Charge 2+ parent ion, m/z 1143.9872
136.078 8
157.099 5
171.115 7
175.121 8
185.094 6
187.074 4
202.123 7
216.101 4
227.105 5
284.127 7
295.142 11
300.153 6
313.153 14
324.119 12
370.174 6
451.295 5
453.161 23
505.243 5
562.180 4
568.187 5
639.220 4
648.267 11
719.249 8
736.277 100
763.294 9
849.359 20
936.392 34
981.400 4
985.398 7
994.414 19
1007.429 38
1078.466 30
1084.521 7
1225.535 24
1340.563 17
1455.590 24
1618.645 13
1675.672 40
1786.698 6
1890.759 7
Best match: LGEPSQGYDDFAASLPADEC(+45.99)R
Estimated confidence: 99%
Alternative assignments: nothing close
Mods: methylthio (MMTS) blocking on C20; Calculated mass: 2285.9569 Da; Intensity explained: 89%; Cleavages seen: 18 of 20
Labelled peaks: {"175.12": "y1", "324.12": "y2", "453.16": "y3", "568.19": "y4", "639.22": "y5", "736.28": "y6", "849.36": "y7", "936.39": "y8", "1007.43": "y9", "1078.47": "y10", "1225.54": "y11", "1340.56": "y12", "1455.59": "y13", "1618.65": "y14", "1675.67": "y15", "1890.76": "y17", "994.41": "y18²⁺", "171.12": "b2", "300.15": "b3", "719.25": "y6-NH3", "1786.70": "y16-NH3", "985.40": "y18-H2O²⁺", "227.11": "int EP", "284.13": "int GEP", "295.14": "int PSQ-H2O", "313.15": "int PSQ", "370.17": "int PSQG", "648.27": "int PSQGYD", "136.08": "Imm-Y"}

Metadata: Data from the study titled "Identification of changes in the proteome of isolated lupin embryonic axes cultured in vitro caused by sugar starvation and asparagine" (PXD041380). The study's record names Lupinus albus and Lupinus mutabilis. Axes ground in liquid nitrogen, Tris buffer extraction, TCA/acetone precipitation, FASP digestion, iTRAQ 8plex labelling, pooled, high-pH reversed-phase fractionation (25 fractions), LC-MS/MS on Q Exactive. The sample: material: embryonic axes; time: 96 h in vitro culture; medium: Heller medium. Enzyme: trypsin. Mass spectrometer used: Q Exactive.